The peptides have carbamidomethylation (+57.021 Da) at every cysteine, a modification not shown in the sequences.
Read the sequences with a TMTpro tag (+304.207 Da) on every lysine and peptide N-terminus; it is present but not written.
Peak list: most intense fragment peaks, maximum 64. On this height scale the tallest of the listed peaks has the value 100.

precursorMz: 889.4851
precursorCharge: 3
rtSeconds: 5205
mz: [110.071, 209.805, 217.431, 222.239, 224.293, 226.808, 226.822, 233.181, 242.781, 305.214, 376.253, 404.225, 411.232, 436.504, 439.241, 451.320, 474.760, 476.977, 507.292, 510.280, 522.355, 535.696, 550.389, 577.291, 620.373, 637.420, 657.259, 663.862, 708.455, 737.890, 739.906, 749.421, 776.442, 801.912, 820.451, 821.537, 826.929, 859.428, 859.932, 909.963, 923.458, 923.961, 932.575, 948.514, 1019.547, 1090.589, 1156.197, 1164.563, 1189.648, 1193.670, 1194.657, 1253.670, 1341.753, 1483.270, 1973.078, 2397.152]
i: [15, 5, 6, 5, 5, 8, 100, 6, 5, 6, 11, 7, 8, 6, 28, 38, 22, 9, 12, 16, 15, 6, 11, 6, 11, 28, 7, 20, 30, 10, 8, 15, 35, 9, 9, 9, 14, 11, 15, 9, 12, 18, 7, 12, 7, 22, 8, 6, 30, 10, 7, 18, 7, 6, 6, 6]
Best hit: AMIEAGAAAVHFEDQLASVK
Certainty: 99%
Modifications: only the fixed ones
Mass error: -2.2 ppm
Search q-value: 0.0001
Neutral mass: 2665.433 Da
Fragment ions: {"451.320": "y1", "1189.648": "b10", "708.455": "y4", "637.420": "y3", "1090.589": "b9", "663.862": "b11^2", "923.961": "b15^2 iso1", "110.071": "imm(H)", "749.421": "b4", "859.932": "b14^2 iso1", "923.458": "b15^2", "948.514": "b7", "507.292": "b2", "376.253": "b1", "550.389": "y2", "620.373": "b3", "859.428": "b14^2", "1193.670": "y8", "821.537": "y5", "820.451": "b5", "801.912": "b13^2", "1019.547": "b8", "932.575": "y6-NH3", "305.214": "intact tag"}

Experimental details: Digestion: trypsin. Instrument used: Orbitrap Fusion Lumos.